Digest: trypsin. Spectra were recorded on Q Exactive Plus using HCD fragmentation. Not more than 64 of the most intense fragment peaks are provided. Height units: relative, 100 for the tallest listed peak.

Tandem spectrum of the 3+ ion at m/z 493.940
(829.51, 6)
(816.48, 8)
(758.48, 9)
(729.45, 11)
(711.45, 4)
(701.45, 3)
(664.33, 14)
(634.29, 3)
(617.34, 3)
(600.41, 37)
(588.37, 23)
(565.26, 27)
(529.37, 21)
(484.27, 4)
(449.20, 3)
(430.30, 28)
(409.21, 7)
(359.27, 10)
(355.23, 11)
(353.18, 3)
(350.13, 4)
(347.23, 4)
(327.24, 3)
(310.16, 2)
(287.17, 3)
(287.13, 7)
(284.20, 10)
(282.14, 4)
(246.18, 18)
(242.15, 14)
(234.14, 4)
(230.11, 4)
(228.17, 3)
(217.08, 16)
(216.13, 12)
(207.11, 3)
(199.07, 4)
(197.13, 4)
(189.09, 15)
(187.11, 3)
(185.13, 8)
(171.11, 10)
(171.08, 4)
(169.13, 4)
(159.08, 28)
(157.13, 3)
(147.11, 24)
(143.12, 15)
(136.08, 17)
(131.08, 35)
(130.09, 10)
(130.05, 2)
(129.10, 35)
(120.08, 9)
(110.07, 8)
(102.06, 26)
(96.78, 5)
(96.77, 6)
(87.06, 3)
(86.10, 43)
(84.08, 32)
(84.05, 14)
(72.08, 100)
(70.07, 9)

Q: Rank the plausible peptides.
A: SKAYDVSEAVALVK, confident, 99%

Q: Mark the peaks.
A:
imm. V: 72.08
imm. E-H2O: 84.05
imm. K-NH3: 84.08
imm. L/I: 86.10
imm. E: 102.06
y1-H2O: 129.10
y1-NH3: 130.09
imm. Y: 136.08
internal-AV-CO: 143.12
y1: 147.11
internal-AL-CO: 157.13
internal-AV: 171.11
internal-AL: 185.13
internal-VS: 187.11
internal-SE-CO: 189.09
internal-SE-H2O: 199.07
b2: 216.13
internal-SE: 217.08
y2-H2O: 228.17
internal-AVA: 242.15
y2: 246.18
internal-VAL: 284.20
b3: 287.17
internal-AYD: 350.13
internal-AVAL: 355.23
y3: 359.27
y4: 430.30
internal-AYDV: 449.20
y5: 529.37
b5: 565.26
y6: 600.41
b6: 664.33
y7-H2O: 711.45
y7: 729.45
y8: 816.48
Likely also present: SAAGLGAILSK, charge 2, m/z 494.30; its peaks: b2 159.08, b3 230.11, y2 234.14, b4 287.13, y3 347.23, y6 588.37, y8 758.48, y9 829.51